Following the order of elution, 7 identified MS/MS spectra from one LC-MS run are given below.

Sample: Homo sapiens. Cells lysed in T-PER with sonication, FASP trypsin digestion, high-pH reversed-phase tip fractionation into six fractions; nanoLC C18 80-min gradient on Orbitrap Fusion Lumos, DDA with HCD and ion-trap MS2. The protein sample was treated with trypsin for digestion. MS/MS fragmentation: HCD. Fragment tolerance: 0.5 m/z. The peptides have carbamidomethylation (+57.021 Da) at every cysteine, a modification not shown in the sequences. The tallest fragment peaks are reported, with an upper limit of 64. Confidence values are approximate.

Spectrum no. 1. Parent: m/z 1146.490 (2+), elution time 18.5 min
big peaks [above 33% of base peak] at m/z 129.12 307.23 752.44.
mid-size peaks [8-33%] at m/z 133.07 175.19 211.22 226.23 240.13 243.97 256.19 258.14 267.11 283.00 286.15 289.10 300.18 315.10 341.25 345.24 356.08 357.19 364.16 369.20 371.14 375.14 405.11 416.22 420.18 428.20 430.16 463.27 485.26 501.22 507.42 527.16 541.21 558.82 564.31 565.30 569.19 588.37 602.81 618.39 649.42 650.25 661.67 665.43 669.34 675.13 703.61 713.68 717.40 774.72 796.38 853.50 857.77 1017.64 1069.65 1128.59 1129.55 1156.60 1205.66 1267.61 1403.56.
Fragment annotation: 307.23 is y2; 420.18 is y3; 507.42 is y4; 564.31 is y5; 665.43 is y6; 752.44 is y7; 853.50 is y8; 1069.65 is y10; 1156.60 is y11; 345.24 is b3; 618.39 is b6; 129.12 is y1-H2O; 1267.61 is y12-H2O; 226.23 is b2-H2O; 485.26 is b5-H2O; 1205.66 is b12-H2O; 565.30 is y5 M+1
Ranked matches:
1) DKTGTDSNSTESSETSTGSLCK - 99%
Explained intensity: 42%

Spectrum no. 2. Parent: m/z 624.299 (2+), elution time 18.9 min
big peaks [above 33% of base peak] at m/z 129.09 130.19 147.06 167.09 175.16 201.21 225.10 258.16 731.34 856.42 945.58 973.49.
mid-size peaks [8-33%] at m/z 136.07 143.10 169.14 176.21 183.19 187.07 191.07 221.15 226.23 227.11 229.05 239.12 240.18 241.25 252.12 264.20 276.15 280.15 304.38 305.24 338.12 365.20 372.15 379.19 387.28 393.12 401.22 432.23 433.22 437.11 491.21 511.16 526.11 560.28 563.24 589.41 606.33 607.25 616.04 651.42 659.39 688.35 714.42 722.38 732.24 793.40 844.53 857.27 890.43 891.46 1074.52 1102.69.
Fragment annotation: 147.06 is y1; 491.21 is y5; 651.42 is y6; 722.38 is y7; 793.40 is y8; 890.43 is y9; 229.05 is b2; 526.11 is b5; 844.53 is b8; 129.09 is y1-H2O; 387.28 is y4-NH3; 437.11 is b4-H2O; 201.21 is a2
Ranked matches:
1) EVEPAACSGTVK - 90%
Explained intensity: 21%

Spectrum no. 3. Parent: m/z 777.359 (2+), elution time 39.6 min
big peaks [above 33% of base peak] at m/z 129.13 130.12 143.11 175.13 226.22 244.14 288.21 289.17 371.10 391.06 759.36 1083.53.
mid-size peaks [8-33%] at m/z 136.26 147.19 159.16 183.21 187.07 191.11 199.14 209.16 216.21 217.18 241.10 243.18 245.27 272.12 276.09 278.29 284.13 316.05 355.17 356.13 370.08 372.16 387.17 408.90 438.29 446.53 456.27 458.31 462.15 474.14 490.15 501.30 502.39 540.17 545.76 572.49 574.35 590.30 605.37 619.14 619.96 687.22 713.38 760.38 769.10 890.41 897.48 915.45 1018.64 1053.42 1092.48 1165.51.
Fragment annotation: 147.19 is y1; 244.14 is y2; 391.06 is y3; 890.41 is y7; 1092.48 is y9; 462.15 is b4; 129.13 is y1-H2O; 226.22 is y2-H2O; 501.30 is y4-H2O; 316.05 is b3-H2O; 191.11 is a2
Ranked matches:
1) SMDKSDEELQFPK - 90%
Explained intensity: 25%

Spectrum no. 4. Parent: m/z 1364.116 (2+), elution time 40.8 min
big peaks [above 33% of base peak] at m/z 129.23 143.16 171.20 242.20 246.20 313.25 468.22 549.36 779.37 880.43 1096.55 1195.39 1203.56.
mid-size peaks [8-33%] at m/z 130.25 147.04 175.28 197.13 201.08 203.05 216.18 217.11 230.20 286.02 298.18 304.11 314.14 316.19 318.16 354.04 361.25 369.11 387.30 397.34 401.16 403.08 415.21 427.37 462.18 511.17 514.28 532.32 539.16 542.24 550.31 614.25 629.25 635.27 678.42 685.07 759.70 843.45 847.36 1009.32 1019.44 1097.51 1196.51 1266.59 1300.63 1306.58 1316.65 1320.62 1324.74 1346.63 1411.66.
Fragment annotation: 147.04 is y1; 246.20 is y2; 361.25 is y3; 462.18 is y4; 549.36 is y5; 678.42 is y6; 779.37 is y7; 880.43 is y8; 1096.55 is y10; 1324.74 is y12; 1411.66 is y13; 171.20 is b2; 242.20 is b3; 313.25 is b4; 1203.56 is b13; 1316.65 is b14; 129.23 is y1-H2O; 532.32 is y5-NH3; 1306.58 is y12-H2O; 143.16 is a2; 550.31 is y5 M+1; 1097.51 is y10 M+1
Ranked matches:
1) GLAAEDSGGDSKDLSEVSETTESTDVK - 99%
Explained intensity: 48%

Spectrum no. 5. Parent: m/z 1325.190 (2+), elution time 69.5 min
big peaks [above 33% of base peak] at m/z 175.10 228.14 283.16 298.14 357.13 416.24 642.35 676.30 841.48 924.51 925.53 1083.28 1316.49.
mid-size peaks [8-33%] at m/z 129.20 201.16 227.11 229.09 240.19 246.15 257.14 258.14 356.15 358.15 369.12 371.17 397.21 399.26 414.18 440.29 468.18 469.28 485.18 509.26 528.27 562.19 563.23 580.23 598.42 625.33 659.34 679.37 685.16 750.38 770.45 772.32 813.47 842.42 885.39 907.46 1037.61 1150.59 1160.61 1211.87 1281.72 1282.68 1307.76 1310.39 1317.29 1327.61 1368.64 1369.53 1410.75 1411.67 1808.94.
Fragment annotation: 175.10 is y1; 246.15 is y2; 416.24 is y4; 642.35 is y6; 770.45 is y7; 924.51 is y9; 1037.61 is y10; 1150.59 is y11; 1281.72 is y12; 1410.75 is y13; 1808.94 is y17; 1083.28 is y20^2; 1211.87 is y22^2; 228.14 is b2; 356.15 is b3; 485.18 is b4; 598.42 is b5; 841.48 is b7; 1368.64 is b12; 750.38 is b13^2; 399.26 is y4-NH3; 528.27 is y5-NH3; 625.33 is y6-NH3; 907.46 is y9-NH3; 468.18 is b4-NH3; 580.23 is b5-H2O; 813.47 is a7; 1316.49 is prec-H2O^2; 842.42 is b7 M+1; 925.53 is y9 M+1; 1282.68 is y12 M+1; 1369.53 is b12 M+1; 1411.67 is y13 M+1
Ranked matches:
1) VQQELSRPGMLEMLLPGQPEAVAR - 99%
Explained intensity: 60%

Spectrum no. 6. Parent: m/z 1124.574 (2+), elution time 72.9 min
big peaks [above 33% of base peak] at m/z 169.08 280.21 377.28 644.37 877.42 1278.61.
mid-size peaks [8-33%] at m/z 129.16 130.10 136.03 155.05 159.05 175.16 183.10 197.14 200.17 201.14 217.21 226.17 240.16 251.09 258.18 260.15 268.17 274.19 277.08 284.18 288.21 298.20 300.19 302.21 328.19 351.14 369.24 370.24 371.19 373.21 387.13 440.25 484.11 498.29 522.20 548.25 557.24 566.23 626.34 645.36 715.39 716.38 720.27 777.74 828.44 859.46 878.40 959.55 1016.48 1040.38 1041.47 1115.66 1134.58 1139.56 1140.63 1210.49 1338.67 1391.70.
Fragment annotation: 175.16 is y1; 522.20 is y4; 877.42 is y7; 1134.58 is y9; 1278.61 is y11; 1391.70 is y12; 258.18 is b3; 720.27 is b7; 859.46 is y7-H2O; 240.16 is b3-H2O; 387.13 is b4-H2O; 377.28 is a4; 1115.66 is prec-H2O^2; 136.03 is Imm-Y; 878.40 is y7 M+1
Ranked matches:
1) LGSFESVHLGSPCLLEALYR - 90%
Explained intensity: 26%

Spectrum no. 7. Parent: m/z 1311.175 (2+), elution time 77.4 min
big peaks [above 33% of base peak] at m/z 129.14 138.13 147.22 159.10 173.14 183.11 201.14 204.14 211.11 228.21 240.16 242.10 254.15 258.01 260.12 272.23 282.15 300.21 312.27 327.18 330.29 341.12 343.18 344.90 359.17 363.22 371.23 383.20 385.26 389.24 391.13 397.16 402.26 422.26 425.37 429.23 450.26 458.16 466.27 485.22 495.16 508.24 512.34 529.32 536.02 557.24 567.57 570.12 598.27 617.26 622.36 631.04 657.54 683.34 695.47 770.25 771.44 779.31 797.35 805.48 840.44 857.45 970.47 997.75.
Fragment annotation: 260.12 is y2; 397.16 is y3; 770.25 is y6; 857.45 is y7; 970.47 is y8; 159.10 is b2; 258.01 is b3; 458.16 is b5; 529.32 is b6; 242.10 is y2-H2O; 598.27 is b7-H2O
Ranked matches:
1) ASVVTASSGSALQYDTLISLMEHLK - 90%
Explained intensity: 19%